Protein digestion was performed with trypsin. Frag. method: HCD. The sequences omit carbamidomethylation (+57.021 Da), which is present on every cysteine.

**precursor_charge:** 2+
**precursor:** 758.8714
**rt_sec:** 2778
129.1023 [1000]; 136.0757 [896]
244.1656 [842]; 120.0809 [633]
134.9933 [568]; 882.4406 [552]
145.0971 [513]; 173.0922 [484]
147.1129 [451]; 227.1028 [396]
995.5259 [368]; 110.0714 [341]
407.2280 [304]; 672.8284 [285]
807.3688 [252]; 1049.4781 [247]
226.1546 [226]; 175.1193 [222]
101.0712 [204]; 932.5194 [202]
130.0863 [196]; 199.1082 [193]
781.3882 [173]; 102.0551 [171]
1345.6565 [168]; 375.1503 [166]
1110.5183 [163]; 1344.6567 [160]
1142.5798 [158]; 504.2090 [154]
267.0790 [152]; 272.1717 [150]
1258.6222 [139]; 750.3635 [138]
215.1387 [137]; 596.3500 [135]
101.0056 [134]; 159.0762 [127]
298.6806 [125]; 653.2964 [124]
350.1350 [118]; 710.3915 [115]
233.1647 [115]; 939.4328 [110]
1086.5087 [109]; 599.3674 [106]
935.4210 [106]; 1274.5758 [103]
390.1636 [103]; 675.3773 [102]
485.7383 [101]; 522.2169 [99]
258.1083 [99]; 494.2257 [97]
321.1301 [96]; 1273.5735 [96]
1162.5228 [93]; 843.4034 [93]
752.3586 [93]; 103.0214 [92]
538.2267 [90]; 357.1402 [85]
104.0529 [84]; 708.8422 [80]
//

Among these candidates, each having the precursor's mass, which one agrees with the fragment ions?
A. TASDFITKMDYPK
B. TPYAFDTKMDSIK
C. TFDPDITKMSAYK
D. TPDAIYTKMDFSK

Option A, TASDFITKMDYPK.

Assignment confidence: 99%
Peak annotations:
129.1023: y1-H2O
136.0757: immonium Y
244.1656: y2
120.0809: immonium F
882.4406: y7
145.0971: a2
173.0922: b2
147.1129: y1
995.5259: y8
407.2280: y3
672.8284: y11++
226.1546: y2-H2O
130.0863: y1-NH3
781.3882: y6
1345.6565: y11 13C
375.1503: b4
1110.5183: b10
1344.6567: y11
1142.5798: y9
504.2090: b5-H2O
750.3635: parent-NH3++
215.1387: internal IT
159.0762: internal AS
653.2964: y5
350.1350: internal SDF
1274.5758: b11 13C
522.2169: b5
494.2257: a5
1273.5735: b11
357.1402: b4-H2O
104.0529: immonium M